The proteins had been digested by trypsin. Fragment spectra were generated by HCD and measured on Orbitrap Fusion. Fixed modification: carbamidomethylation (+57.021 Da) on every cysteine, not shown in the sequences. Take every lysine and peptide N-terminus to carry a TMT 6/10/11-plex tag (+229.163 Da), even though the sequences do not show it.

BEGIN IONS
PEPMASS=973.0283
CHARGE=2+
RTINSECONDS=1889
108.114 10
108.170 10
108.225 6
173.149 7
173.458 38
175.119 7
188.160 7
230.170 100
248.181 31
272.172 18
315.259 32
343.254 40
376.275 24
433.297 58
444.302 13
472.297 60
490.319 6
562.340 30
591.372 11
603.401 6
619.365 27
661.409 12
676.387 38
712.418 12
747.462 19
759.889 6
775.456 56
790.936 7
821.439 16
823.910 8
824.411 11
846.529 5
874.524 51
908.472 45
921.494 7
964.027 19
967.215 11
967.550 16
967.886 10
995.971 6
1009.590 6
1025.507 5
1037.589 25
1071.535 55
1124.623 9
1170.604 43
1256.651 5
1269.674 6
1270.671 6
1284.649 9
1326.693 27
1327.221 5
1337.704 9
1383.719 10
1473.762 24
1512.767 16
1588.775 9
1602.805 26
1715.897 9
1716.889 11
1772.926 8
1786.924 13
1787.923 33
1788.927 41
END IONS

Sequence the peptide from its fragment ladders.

Charge 2+ and m/z 973.0283 put the neutral mass of the precursor at 1944.042 Da.

y series, read from the C-terminus, beginning at water plus a proton (19.018):
y1 376.275: +357.257 = K(+229.16)
y2 433.297: +57.022 = G
y3 562.340: +129.043 = E
y4 661.409: +99.069 = V
y5 821.439: +160.030 = C(+57.02)
y6 908.472: +87.033 = S
y7 1071.535: +163.063 = Y
y8 1170.604: +99.069 = V
y9 1269.674: +99.070 = V
y10 1326.693: +57.019 = G
y11 1473.762: +147.069 = F
y12 1602.805: +129.043 = E
MH+ minus the last y ion: 342.24 = L/I with the terminal +229.16

b series (read from the N-terminus; start 1.007, a proton):
b1 343.254: +342.247 = L/I with the terminal +229.16
b2 472.297: +129.043 = E
b3 619.365: +147.068 = F
b4 676.387: +57.022 = G
b5 775.456: +99.069 = V
b6 874.524: +99.068 = V
b7 1037.589: +163.065 = Y
b8 1124.623: +87.034 = S
b9 1284.649: +160.026 = C(+57.02)
b10 1383.719: +99.070 = V
b11 1512.767: +129.048 = E
Delta (MH+ - H2O - last b): 414.27 = tentatively G + K(+229.16), order unknown

The spectrum is assigned to IEFGVVYSCVEGK, calculated mass 1944.043 Da. Note that the steps do not separate L from I.

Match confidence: confident, 99%
Identified fragments: cleaved tag = 230.170 | a1 = 315.259 | b1 = 343.254 | y1 = 376.275 | y2 = 433.297 | a2 = 444.302 | b2 = 472.297 | y3 = 562.340 | a3 = 591.372 | b3 = 619.365 | y4 = 661.409 | b4 = 676.387 | a5 = 747.462 | b5 = 775.456 | y5 = 821.439 | a6 = 846.529 | b6 = 874.524 | y6 = 908.472 | p-H2O++ = 964.027 | a7 = 1009.590 | b7 = 1037.589 | y7 = 1071.535 | b8 = 1124.623 | y8 = 1170.604 | a9 = 1256.651 | y9 = 1269.674 | y9 iso1 = 1270.671 | b9 = 1284.649 | y10 = 1326.693 | b10 = 1383.719 | y11 = 1473.762 | b11 = 1512.767 | y12 = 1602.805